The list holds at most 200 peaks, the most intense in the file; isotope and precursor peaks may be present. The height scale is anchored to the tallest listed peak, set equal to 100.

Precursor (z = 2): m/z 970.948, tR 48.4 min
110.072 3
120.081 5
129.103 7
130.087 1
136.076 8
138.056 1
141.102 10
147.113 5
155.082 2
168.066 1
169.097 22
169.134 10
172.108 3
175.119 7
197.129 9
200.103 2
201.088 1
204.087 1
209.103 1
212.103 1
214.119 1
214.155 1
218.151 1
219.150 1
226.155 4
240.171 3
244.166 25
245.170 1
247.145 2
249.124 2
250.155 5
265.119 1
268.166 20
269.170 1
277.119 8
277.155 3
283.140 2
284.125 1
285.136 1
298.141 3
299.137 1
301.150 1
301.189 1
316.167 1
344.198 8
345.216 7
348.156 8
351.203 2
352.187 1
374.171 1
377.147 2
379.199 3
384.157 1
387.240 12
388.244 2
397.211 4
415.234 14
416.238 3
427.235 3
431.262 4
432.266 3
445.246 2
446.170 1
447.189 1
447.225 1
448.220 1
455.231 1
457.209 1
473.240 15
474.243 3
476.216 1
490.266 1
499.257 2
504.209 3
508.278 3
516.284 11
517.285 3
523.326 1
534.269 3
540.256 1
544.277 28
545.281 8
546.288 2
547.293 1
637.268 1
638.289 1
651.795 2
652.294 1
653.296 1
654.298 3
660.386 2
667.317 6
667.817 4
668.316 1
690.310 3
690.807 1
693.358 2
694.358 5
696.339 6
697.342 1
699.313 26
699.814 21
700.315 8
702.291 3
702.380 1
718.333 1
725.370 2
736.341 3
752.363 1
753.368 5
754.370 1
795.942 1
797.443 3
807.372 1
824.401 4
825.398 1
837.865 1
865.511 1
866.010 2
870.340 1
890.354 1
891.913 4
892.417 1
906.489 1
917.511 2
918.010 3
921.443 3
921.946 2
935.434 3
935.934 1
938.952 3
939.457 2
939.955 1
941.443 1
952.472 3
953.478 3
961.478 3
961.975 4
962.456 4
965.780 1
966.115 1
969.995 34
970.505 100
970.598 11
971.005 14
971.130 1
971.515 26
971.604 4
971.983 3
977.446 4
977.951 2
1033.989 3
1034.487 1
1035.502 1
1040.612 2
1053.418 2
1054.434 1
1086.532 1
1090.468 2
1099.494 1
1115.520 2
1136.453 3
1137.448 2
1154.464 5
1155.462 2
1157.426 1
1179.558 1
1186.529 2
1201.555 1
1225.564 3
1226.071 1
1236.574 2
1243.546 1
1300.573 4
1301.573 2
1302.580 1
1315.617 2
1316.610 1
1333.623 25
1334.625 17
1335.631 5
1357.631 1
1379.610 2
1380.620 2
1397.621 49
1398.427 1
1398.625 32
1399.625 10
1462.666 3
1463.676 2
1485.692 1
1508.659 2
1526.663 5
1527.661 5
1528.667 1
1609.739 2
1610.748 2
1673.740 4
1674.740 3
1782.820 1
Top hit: APVFEPGGSM[Oxidation]QQGMYTPK [99%]
Molecular formula: C85H129N21O27S2; Calculated monoisotopic mass: 1939.8808 Da; Share of listed intensity explained: 58%; Bonds covered: 15 of 17; Protein: E3 ubiquitin-protein ligase UBR3 (UBR3, Q6ZT12); Position in protein: 838-855; Taxon: Homo sapiens; Precursor neutral mass: 1939.881 Da; Residues whose order the peaks leave open: M10-Q11, G13-M14
Fragment assignments: imm(F) (120.081); y1-H2O (129.103); y1-NH3 (130.087); imm(Y) (136.076); a2 (141.102); y1 (147.113); int(PG) (155.082); b2 (169.097); int(PV-CO) (169.134); int(PV) (197.129); int(PGG) (212.103); int(VF-CO) (219.150); y2-H2O (226.155); a3 (240.171); y2 (244.166); y2 iso1 (245.170); int(VF) (247.145); int(FE-CO) (249.124); b3-H2O (250.155); int(YT) (265.119); b3 (268.166); b3 iso1 (269.170); int(FE) (277.119); int(EPG) (284.125); int(PGGS) (299.137); int(PVF) (344.198); y3 (345.216); int(FEP) (374.171); a4 (387.240); a4 iso1 (388.244); b4 (415.234); b4 iso1 (416.238); int(PGGSM[Oxidation]) (446.170); int(PVFE) (473.240); int(PVFE) iso1 (474.243); y4-H2O (490.266); y4 (508.278); a5 (516.284); a5 iso1 (517.285); b5 (544.277); b5 iso1 (545.281); b5 iso2 (546.288); b5 iso3 (547.293); y13-CH4SO²⁺ (667.317); y13-CH4SO²⁺ iso1 (667.817); y13-CH4SO²⁺ iso2 (668.316); y13-H2O²⁺ (690.310); y13-H2O²⁺ iso1 (690.807); y6 (696.339); y6 iso1 (697.342); y13²⁺ (699.313); y13²⁺ iso1 (699.814); y13²⁺ iso2 (700.315); y7-NH3 (807.372); y7 (824.401); y7 iso1 (825.398); y17²⁺ (935.434); y17²⁺ iso1 (935.934); p-CH4SO²⁺ (938.952); p-CH4SO²⁺ iso1 (939.457); p-CH4SO²⁺ iso2 (939.955); y9-CH4SO (1035.502); y9 (1099.494); y10 (1186.529); y12-CH4SO (1236.574); y11 (1243.546); y12 (1300.573); y12 iso1 (1301.573); y12 iso2 (1302.580); y13-CH4SO (1333.623); y13-CH4SO iso1 (1334.625); y13-CH4SO iso2 (1335.631); y13-H2O (1379.610); y13-H2O iso1 (1380.620); y13 (1397.621); y13 iso1 (1398.625); y13 iso2 (1399.625); y14-CH4SO (1462.666); y14-CH4SO iso1 (1463.676); y14-H2O (1508.659); y14 (1526.663); y14 iso1 (1527.661); y14 iso2 (1528.667); y15-CH4SO (1609.739); y15-CH4SO iso1 (1610.748); y15 (1673.740); y15 iso1 (1674.740)

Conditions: organism=Homo sapiens. Recorded for this sample: material: bladder tissue; method: LC-MS/MS, Q Exactive HF. Proteins were subjected to digestion with trypsin. Dissociation method: HCD.